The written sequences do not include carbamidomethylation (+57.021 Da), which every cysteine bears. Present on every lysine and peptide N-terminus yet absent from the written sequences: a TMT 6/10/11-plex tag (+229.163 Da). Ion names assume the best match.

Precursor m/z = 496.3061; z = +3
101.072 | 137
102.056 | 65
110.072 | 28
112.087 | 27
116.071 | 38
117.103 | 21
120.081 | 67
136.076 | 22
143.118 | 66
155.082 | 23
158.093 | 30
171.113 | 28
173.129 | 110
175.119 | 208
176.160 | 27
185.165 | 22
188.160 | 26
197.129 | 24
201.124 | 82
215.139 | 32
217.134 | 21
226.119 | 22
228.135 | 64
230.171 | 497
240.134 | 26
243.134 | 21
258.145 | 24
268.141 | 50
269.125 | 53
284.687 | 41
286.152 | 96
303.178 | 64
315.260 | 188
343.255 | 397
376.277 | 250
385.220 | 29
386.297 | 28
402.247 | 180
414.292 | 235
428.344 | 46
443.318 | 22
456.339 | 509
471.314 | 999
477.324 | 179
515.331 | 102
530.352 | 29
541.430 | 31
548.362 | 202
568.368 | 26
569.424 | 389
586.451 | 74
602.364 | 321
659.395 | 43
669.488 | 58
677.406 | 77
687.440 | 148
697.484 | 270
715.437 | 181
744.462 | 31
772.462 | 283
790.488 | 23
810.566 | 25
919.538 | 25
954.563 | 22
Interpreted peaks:
175.12: y1 +R
303.18: y2 +Q
402.25: y3 +V
515.33: y4 +L
602.36: y5 +S
919.54: y8 +FGL
343.26: b1 +I
414.29: b2 +A
471.31: b3 +G
568.37: b4 +P
715.44: b5 +F
772.46: b6 +G
158.09: y1-NH3
286.15: y2-NH3
385.22: y3-NH3
954.56: b8-H2O
315.26: a1
386.30: a2
443.32: a3
687.44: a5
744.46: a6
143.12: int(GL-CO)
155.08: int(GP)
171.11: int(GL)
173.13: int(LS-CO)
201.12: int(LS)
226.12: int(AGP)
228.14: int(VQ)
240.13: int(GLS-H2O)
258.15: int(GLS)
101.07: Imm-Q
112.09: Imm-R-NH3
120.08: Imm-F
230.17: whole tag
Ranking: {"IAGPFGLSLVQR": "99%"}
PTMs: only the fixed ones; Error: +6.3 ppm; Intensity explained: 64%; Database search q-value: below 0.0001; Protein: 1-acylglycerol-3-phosphate O-acyltransferase ABHD5 (Abhd5, Q9DBL9); Protein's organism: Mus musculus; Order not shown by the fragments: none
Likely also present: LLLQLEATK (3+), giving y1 376.28, b2 456.34, y2 477.32, y3 548.36, b3 569.42, y4 677.41, b4 697.48, y5 790.49, b5 810.57

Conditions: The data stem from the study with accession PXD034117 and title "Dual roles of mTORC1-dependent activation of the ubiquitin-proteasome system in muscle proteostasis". The origin of the sample is Mus musculus. Proteomics of mouse muscle with chronic mTORC1 stimulation through muscle-specific Tsc1 deletion, with or without PKB/Akt stimulation, compared with controls. The study tests how mTORC1 drives ubiquitin-proteasome system stimulation and muscle atrophy. The sample: material: skeletal muscle. Protease for the digest: trypsin. Tandem mass spectra were obtained on Q Exactive HF.